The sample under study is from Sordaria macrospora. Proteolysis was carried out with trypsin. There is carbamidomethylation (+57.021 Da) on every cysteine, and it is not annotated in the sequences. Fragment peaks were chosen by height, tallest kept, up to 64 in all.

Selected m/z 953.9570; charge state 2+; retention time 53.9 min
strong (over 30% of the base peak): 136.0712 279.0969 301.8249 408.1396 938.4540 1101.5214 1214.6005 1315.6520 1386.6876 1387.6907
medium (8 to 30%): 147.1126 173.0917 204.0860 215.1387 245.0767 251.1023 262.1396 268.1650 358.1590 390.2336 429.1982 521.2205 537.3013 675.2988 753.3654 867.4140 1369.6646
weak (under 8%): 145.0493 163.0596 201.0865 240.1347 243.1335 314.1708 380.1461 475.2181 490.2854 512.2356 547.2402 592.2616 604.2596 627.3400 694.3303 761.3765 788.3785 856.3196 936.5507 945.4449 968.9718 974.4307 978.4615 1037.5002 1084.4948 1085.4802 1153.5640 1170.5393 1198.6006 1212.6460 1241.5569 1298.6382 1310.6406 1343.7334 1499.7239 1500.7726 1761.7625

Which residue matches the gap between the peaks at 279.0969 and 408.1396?
Observed 129.0427, residue mass 129.0426, matched to glutamate (E).

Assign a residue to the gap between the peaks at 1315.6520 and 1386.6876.
The observed gap, 71.0356, agrees with the residue mass of alanine (A), 71.0371.

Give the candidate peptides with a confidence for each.
YDELATLYANSEFKDK
Certainty: 99%

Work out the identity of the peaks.
147.11	y(1)
262.14	y(2)
390.23	y(3)
537.30	y(4)
867.41	y(7)
938.45	y(8)
1101.52	y(9)
1214.60	y(10)
1315.65	y(11)
1386.69	y(12)
279.10	b(2)
408.14	b(3)
521.22	b(4)
592.26	b(5)
1241.56	b(11)
1084.49	y(9)-NH3
1369.66	y(12)-NH3
675.30	b(6)-H2O
788.38	b(7)-H2O
251.10	a(2)
380.15	a(3)
945.44	prec-NH3(2+)
173.09	internal-AT
215.14	internal-TL
243.13	internal-EL
245.08	internal-DE
314.17	internal-ELA
358.16	internal-DEL
429.20	internal-DELA
1387.69	y(12) 13C